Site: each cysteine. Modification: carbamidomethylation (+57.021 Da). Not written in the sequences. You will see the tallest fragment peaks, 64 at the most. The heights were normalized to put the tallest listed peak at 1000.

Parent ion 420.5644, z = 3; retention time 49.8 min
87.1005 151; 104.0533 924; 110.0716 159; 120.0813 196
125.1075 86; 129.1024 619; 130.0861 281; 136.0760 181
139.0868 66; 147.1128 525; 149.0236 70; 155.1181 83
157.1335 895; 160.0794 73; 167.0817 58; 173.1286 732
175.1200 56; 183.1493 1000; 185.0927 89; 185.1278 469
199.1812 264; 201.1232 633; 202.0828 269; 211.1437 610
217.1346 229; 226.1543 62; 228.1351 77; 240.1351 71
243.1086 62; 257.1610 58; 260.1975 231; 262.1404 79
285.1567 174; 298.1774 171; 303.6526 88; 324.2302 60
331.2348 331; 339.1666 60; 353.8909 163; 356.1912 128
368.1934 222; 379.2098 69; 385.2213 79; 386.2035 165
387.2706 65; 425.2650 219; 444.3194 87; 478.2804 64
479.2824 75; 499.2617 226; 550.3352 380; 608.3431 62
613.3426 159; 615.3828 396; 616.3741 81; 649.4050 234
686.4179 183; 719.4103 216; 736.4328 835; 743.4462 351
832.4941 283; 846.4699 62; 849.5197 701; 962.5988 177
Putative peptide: ALSNMGAGNIALK, probability 99%
PTMs: none; Elemental formula: C53H94N16O17S; Precursor mass error: +0.8 ppm; Share of listed intensity explained: 38%; Backbone bonds with an ion: 9 of 12; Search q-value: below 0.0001; From protein: 3-oxoacyl-[acyl-carrier-protein] synthase 2 (fabF, A0AAX1K2D4); Measured neutral mass: 1258.671 Da; Order not fixed by the main ion series: A1-L2, S3-N4, G8-N9
What each peak is:
87.1005 151 <?>; 104.0533 924 <imm. M>; 110.0716 159 <?>; 120.0813 196 <?>
125.1075 86 <?>; 129.1024 619 <y(1)-H2O>; 130.0861 281 <y(1)-NH3>; 136.0760 181 <?>
139.0868 66 <?>; 147.1128 525 <y(1)>; 149.0236 70 <?>; 155.1181 83 <?>
157.1335 895 <a(2)>; 160.0794 73 <?>; 167.0817 58 <?>; 173.1286 732 <?>
175.1200 56 <?>; 183.1493 1000 <?>; 185.0927 89 <?>; 185.1278 469 <b(2)>
199.1812 264 <?>; 201.1232 633 <?>; 202.0828 269 <?>; 211.1437 610 <?>
217.1346 229 <?>; 226.1543 62 <?>; 228.1351 77 <?>; 240.1351 71 <?>
243.1086 62 <internal AGN>; 257.1610 58 <?>; 260.1975 231 <y(2)>; 262.1404 79 <?>
285.1567 174 <internal GNI>; 298.1774 171 <?>; 303.6526 88 <?>; 324.2302 60 <?>
331.2348 331 <y(3)>; 339.1666 60 <?>; 353.8909 163 <?>; 356.1912 128 <internal AGNI>
368.1934 222 <b(4)-H2O>; 379.2098 69 <?>; 385.2213 79 <?>; 386.2035 165 <b(4)>
387.2706 65 <?>; 425.2650 219 <?>; 444.3194 87 <y(4)>; 478.2804 64 <?>
479.2824 75 <?>; 499.2617 226 <?>; 550.3352 380 <?>; 608.3431 62 <?>
613.3426 159 <?>; 615.3828 396 <y(6)>; 616.3741 81 <?>; 649.4050 234 <?>
686.4179 183 <y(7)>; 719.4103 216 <?>; 736.4328 835 <?>; 743.4462 351 <y(8)>
832.4941 283 <?>; 846.4699 62 <?>; 849.5197 701 <?>; 962.5988 177 <?>

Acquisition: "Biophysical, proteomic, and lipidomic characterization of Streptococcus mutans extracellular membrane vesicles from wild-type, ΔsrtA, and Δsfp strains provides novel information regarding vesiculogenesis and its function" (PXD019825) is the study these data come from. The sample was obtained from Streptococcus mutans serotype C. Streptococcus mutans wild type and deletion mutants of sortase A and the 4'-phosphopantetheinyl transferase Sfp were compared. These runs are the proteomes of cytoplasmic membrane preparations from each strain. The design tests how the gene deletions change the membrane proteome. Peptides were produced with trypsin as the protease. Measured on Q Exactive HF.